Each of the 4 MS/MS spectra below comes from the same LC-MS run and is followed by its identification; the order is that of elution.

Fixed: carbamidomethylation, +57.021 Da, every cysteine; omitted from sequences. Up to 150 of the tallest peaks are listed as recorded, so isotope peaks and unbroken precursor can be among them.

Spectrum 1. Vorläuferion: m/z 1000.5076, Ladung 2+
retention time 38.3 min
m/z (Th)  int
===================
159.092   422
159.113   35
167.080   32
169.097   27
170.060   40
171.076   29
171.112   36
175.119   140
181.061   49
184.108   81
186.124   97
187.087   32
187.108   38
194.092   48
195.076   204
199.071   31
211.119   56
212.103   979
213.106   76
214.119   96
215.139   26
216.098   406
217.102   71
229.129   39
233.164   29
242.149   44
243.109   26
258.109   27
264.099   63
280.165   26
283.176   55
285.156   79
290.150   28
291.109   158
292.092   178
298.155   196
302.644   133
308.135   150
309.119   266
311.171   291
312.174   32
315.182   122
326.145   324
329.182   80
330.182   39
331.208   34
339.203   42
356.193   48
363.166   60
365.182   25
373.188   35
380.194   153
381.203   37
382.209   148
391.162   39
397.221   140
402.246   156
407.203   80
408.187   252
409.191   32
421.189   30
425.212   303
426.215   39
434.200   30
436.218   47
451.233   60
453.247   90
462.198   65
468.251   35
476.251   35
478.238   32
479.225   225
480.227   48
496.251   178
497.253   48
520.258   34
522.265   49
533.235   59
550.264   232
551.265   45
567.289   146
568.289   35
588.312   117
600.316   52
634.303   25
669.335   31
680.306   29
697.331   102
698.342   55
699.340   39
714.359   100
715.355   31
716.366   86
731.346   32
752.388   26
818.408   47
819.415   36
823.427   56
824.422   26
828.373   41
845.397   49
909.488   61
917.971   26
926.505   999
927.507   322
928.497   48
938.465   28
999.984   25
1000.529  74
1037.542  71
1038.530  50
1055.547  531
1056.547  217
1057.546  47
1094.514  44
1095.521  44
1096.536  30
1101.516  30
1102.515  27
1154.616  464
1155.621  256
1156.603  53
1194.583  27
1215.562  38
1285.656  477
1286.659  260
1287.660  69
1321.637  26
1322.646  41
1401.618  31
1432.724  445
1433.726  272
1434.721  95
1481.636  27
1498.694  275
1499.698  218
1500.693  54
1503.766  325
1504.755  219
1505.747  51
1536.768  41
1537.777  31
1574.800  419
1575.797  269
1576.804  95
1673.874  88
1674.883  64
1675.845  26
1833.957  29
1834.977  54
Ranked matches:
- NPNVAAFMVEPIQGEAGVR isolated at M+1, 0.99
Assignments: 171.112 internal VA | 175.119 y1 | 184.108 a2 | 186.124 internal NV-CO | 194.092 b2-H2O | 195.076 b2-NH3 | 212.103 b2 | 213.106 b2 13C | 214.119 internal NV | 242.149 internal IQ | 258.109 internal GEA | 285.156 internal NVA | 290.150 internal AAF | 298.155 a3 | 308.135 b3-H2O | 309.119 b3-NH3 | 311.171 internal PNV | 312.174 internal PNV 13C | 326.145 b3 | 331.208 y3 | 339.203 internal PIQ | 356.193 internal NVAA | 382.209 internal PNVA | 397.221 a4 | 402.246 y4 | 407.203 b4-H2O | 408.187 b4-NH3 | 409.191 b4-NH3 13C | 421.189 internal AAFM | 425.212 b4 | 426.215 b4 13C | 453.247 internal PNVAA | 478.238 b5-H2O | 479.225 b5-NH3 | 480.227 b5-NH3 13C | 496.251 b5 | 497.253 b5 13C | 550.264 b6-NH3 | 551.265 b6-NH3 13C | 567.289 b6 | 568.289 b6 13C | 588.312 y6 | 600.316 internal PNVAAF | 697.331 b7-NH3 | 714.359 b7 | 715.355 b7 13C | 716.366 y7 | 752.388 y14++ | 828.373 b8-NH3 | 845.397 b8 | 926.505 y9 | 927.507 y9 13C | 1037.542 y10-H2O | 1038.530 y10-NH3 | 1055.547 y10 | 1056.547 y10 13C | 1057.546 y10 13C2 | 1154.616 y11 | 1155.621 y11 13C | 1285.656 y12 | 1286.659 y12 13C | 1287.660 y12 13C2 | 1432.724 y13 | 1433.726 y13 13C | 1434.721 y13 13C2 | 1503.766 y14 | 1574.800 y15 | 1575.797 y15 13C | 1576.804 y15 13C2 | 1673.874 y16 | 1674.883 y16 13C

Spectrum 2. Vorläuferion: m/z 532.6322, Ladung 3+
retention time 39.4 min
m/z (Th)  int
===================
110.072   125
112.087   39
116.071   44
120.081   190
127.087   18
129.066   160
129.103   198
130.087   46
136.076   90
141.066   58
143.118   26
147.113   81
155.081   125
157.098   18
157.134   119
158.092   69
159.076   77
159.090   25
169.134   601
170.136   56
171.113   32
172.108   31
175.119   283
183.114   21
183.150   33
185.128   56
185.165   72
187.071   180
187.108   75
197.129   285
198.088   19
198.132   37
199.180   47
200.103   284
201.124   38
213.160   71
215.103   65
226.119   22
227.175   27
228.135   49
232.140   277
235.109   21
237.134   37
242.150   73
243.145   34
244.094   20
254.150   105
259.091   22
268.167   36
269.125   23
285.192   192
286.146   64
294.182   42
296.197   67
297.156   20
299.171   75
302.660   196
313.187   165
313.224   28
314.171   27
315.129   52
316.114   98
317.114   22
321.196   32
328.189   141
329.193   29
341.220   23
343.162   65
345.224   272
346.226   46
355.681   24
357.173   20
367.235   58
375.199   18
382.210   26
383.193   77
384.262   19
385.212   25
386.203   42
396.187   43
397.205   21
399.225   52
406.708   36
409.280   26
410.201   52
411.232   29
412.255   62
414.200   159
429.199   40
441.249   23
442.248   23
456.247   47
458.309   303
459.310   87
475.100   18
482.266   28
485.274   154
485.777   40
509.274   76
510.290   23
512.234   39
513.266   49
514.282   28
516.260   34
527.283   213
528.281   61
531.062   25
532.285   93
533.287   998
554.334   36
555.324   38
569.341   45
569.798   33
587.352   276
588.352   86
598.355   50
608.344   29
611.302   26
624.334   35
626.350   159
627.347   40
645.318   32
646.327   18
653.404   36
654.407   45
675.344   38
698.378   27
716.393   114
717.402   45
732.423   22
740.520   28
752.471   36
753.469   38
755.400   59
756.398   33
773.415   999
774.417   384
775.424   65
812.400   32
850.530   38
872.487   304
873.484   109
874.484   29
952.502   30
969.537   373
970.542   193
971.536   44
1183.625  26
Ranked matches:
- AGAIVDVPVGEELLGR isolated at M+1, 0.99
Assignments: 112.087 Imm-R-NH3 | 129.066 b2 | 129.103 internal VG-CO | 143.118 internal LG-CO | 157.098 internal VG | 157.134 internal AI-CO | 158.092 y1-NH3 | 159.076 internal GE-CO | 169.134 internal VP-CO | 170.136 internal VP-CO 13C | 171.113 internal LG | 172.108 a3 | 175.119 y1 | 185.128 internal AI | 185.165 internal IV-CO | 187.071 internal GE | 187.108 internal VD-CO | 197.129 internal VP | 198.132 internal VP 13C | 199.180 internal LL-CO | 200.103 b3 | 213.160 internal IV | 215.103 internal VD | 227.175 internal LL | 232.140 y2 | 242.150 internal GAI | 254.150 internal PVG | 259.091 internal EE | 285.192 a4 | 294.182 y5++ | 296.197 internal VPV | 313.187 b4 | 314.171 internal VDV | 316.114 internal GEE | 317.114 internal GEE 13C | 328.189 internal IVD | 329.193 internal IVD 13C | 341.220 internal GAIV | 345.224 y3 | 346.226 y3 13C | 383.193 internal PVGE | 384.262 a5 | 399.225 internal AIVD | 412.255 b5 | 429.199 internal GEEL | 458.309 y4 | 459.310 y4 13C | 485.274 y9++ | 485.777 y9++ 13C | 509.274 b6-H2O | 512.234 internal PVGEE | 527.283 b6 | 569.341 y5-H2O | 587.352 y5 | 588.352 y5 13C | 598.355 a7 | 608.344 b7-H2O | 626.350 b7 | 698.378 y6-H2O | 716.393 y6 | 717.402 y6 13C | 755.400 y7-H2O | 756.398 y7-H2O 13C | 773.415 y7 | 774.417 y7 13C | 775.424 y7 13C2 | 872.487 y8 | 873.484 y8 13C | 874.484 y8 13C2 | 952.502 y9-NH3 | 969.537 y9 | 970.542 y9 13C | 1183.625 y11

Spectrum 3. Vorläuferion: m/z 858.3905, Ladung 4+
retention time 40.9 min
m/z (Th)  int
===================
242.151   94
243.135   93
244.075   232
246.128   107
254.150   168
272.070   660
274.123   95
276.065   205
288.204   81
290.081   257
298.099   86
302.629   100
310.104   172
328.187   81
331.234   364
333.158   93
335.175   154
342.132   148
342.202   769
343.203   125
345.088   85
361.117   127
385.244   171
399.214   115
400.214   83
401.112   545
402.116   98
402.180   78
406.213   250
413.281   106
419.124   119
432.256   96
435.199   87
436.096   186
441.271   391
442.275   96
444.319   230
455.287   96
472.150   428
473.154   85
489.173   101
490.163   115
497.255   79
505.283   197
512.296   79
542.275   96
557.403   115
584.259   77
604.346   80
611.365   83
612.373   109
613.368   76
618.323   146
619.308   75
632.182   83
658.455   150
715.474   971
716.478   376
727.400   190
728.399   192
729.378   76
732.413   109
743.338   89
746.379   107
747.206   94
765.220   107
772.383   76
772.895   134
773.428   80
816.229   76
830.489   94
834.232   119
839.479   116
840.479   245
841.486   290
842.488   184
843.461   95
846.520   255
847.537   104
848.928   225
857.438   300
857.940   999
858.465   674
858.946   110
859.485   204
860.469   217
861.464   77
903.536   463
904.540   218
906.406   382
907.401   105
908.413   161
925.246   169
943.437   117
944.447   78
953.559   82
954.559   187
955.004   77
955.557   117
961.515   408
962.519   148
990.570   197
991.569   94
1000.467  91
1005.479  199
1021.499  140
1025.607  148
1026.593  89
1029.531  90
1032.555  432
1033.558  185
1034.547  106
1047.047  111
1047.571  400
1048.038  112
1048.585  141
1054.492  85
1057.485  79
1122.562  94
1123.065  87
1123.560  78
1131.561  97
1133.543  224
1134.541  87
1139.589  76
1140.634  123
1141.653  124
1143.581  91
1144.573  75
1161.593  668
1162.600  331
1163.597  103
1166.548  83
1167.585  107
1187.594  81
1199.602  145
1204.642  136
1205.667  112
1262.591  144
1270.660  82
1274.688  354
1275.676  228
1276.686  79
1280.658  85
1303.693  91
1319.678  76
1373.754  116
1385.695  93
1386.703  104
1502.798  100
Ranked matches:
- ECEACDCLQGFQLCHSLGGGTGSGMGTLLIAK isolated at M+3, 0.98
Assignments: 272.070 b2-H2O | 290.081 b2 | 331.234 y3 | 333.158 internal QGF | 361.117 internal CEA | 385.244 internal GTLL | 401.112 b3-H2O | 402.116 b3-H2O 13C | 402.180 internal CLQ | 419.124 b3 | 436.096 internal CDC | 444.319 y4 | 472.150 b4-H2O | 473.154 b4-H2O 13C | 490.163 b4 | 557.403 y5 | 632.182 b5-H2O | 658.455 y6 | 715.474 y7 | 716.478 y7 13C | 747.206 b6-H2O | 765.220 b6 | 846.520 y8 | 903.536 y9 | 904.540 y9 13C | 925.246 b7 | 990.570 y10 | 991.569 y10 13C | 1029.531 y21++ | 1122.562 y23-H2O++ | 1123.065 y23-H2O++ 13C | 1123.560 y23-H2O++ 13C2 | 1131.561 y23++ | 1205.667 y13 | 1502.798 y17-NH3

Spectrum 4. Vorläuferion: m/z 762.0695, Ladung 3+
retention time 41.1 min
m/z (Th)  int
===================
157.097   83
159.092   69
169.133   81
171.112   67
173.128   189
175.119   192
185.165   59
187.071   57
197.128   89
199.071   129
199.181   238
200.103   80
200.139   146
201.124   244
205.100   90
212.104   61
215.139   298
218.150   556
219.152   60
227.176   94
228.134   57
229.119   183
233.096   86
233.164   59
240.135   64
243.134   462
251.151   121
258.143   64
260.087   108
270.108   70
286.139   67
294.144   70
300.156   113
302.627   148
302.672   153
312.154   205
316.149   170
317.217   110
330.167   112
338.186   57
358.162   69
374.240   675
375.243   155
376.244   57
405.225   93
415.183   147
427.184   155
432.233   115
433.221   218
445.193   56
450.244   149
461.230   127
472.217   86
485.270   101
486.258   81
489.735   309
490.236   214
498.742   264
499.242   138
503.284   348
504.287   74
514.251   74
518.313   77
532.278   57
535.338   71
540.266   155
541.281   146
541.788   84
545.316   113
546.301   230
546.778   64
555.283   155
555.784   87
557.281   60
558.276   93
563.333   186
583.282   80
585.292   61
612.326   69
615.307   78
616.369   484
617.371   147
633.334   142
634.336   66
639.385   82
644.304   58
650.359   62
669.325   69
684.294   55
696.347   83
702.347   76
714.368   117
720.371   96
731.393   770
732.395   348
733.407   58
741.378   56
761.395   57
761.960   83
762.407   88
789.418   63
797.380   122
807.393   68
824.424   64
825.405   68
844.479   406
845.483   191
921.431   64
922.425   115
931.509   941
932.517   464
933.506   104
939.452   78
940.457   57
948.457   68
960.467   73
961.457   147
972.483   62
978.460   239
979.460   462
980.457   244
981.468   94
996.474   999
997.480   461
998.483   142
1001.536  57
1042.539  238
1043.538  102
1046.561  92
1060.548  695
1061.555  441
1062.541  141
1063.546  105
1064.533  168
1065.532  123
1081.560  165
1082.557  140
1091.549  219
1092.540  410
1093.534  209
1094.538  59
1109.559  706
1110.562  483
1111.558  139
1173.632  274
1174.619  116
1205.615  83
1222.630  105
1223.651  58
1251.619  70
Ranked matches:
- QALHLSSSDGLLESLDLEGVAK isolated at M+2, 0.99
Assignments: 157.097 internal GV | 171.112 internal GL | 187.071 internal EG | 199.181 internal LL-CO | 200.103 b2 | 200.139 y2-H2O | 201.124 y2-NH3 | 215.139 internal LE-CO | 218.150 y2 | 219.152 y2 13C | 227.176 internal LL | 228.134 internal GVA | 229.119 internal LD | 243.134 internal LE | 251.151 internal LH | 260.087 internal SDG | 286.139 internal DGL | 300.156 internal LEG | 312.154 internal LES-H2O | 316.149 internal SLD | 317.217 y3 | 330.167 internal LES | 358.162 internal DLE | 374.240 y4 | 375.243 y4 13C | 376.244 y4 13C2 | 415.183 internal DLEG | 432.233 b4-H2O | 433.221 b4-NH3 | 445.193 internal ESLD | 450.244 b4 | 461.230 b9-H2O++ | 485.270 y5-H2O | 486.258 y5-NH3 | 489.735 b10-H2O++ | 490.236 b10-H2O++ 13C | 498.742 b10++ | 499.242 b10++ 13C | 503.284 y5 | 504.287 y5 13C | 535.338 a5 | 545.316 b5-H2O | 546.301 b5-NH3 | 546.778 b11-NH3++ | 555.283 b11++ | 555.784 b11++ 13C | 563.333 b5 | 616.369 y6 | 617.371 y6 13C | 633.334 b6-NH3 | 634.336 b6-NH3 13C | 650.359 b6 | 714.368 y7-NH3 | 720.371 b7-NH3 | 731.393 y7 | 732.395 y7 13C | 761.395 prec+++ | 807.393 b8-NH3 | 824.424 b8 | 825.405 b16-NH3++ | 844.479 y8 | 845.483 y8 13C | 921.431 b9-H2O | 922.425 b9-NH3 | 931.509 y9 | 932.517 y9 13C | 939.452 b9 | 940.457 b9 13C | 978.460 b10-H2O | 979.460 b10-NH3 | 980.457 b10-NH3 13C | 981.468 b10-NH3 13C2 | 996.474 b10 | 997.480 b10 13C | 998.483 b10 13C2 | 1042.539 y10-H2O | 1043.538 y10-H2O 13C | 1060.548 y10 | 1061.555 y10 13C | 1081.560 a11 | 1082.557 a11 13C | 1091.549 b11-H2O | 1092.540 b11-NH3 | 1093.534 b11-NH3 13C | 1094.538 b11-NH3 13C2 | 1109.559 b11 | 1110.562 b11 13C | 1111.558 b11 13C2 | 1173.632 y11 | 1205.615 b12-NH3 | 1222.630 b12

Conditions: The biological material was derived from Echinococcus multilocularis. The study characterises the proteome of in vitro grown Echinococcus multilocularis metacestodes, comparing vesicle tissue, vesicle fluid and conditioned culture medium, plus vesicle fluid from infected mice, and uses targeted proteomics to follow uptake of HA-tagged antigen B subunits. The sample: material: metacestode vesicle tissue; method: nanoLC C18, Q Exactive, data-dependent label-free. Protein digestion was performed with trypsin. The technique used to fragment the peptides was HCD.